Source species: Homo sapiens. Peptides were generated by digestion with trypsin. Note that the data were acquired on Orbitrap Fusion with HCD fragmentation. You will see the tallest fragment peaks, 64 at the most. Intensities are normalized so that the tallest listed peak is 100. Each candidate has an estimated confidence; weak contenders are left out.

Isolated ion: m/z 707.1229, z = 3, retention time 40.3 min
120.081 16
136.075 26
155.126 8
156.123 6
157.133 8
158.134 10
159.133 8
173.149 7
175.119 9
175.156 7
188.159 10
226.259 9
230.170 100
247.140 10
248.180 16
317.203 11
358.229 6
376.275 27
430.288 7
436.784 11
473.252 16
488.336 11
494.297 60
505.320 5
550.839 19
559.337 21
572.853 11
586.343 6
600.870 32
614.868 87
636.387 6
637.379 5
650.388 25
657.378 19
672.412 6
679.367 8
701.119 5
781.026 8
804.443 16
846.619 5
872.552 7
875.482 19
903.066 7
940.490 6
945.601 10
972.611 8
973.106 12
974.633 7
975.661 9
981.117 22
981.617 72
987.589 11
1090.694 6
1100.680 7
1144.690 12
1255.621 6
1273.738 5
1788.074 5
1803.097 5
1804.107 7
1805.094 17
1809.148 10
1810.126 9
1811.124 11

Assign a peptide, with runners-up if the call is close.
[TMT6plex]-SIEIK[TMT6plex]DELK[TMT6plex]K[TMT6plex]
Est. probability: 99%

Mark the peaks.
230.17 [intact tag]; 317.20 [b1+]; 376.28 [y1+]; 430.29 [b2+]; 488.34 [y4++]; 559.34 [b3+]; 572.85 [b6++]; 637.38 [b7++]; 672.41 [b4+]; 701.12 [precursor-H2O+++]; 781.03 [y7++]; 846.62 [y3+]; 872.55 [b9++]; 975.66 [y4+]; 1090.69 [y5+]; 1144.69 [b6+]; 1273.74 [b7+]